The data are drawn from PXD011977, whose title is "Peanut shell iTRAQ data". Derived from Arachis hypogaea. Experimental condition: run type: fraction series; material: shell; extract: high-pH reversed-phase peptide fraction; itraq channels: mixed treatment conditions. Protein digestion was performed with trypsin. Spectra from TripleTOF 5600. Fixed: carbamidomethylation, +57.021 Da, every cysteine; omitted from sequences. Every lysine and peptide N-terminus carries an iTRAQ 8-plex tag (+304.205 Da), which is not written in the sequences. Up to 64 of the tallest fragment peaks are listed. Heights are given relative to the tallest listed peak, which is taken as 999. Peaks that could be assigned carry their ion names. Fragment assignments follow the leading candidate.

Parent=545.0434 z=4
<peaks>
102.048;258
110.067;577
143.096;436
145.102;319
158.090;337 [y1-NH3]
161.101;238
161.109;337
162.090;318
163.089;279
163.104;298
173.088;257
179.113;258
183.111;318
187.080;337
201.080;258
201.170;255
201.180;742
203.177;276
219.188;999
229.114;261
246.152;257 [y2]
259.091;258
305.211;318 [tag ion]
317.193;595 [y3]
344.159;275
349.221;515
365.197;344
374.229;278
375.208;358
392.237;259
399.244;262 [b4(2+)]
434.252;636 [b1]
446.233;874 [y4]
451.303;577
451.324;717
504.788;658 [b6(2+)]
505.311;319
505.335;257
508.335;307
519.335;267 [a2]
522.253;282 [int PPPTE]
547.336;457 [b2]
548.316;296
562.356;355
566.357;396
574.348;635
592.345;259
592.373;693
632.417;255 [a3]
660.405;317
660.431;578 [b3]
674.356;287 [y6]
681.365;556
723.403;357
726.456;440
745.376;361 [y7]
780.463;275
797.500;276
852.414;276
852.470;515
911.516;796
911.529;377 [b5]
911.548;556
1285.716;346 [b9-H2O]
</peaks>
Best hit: ELIHNPPPTEAEVEAAR
Match confidence: near certain, 99%
Modified residues: only the fixed ones | Precursor error: +0.6 ppm | Share of listed intensity explained: 28% | Cleavages seen: 11 of 16 | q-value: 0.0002 | Neutral mass: 2176.144 Da | Residues whose order the peaks leave open: P7-E10, E12-V13, A16-R17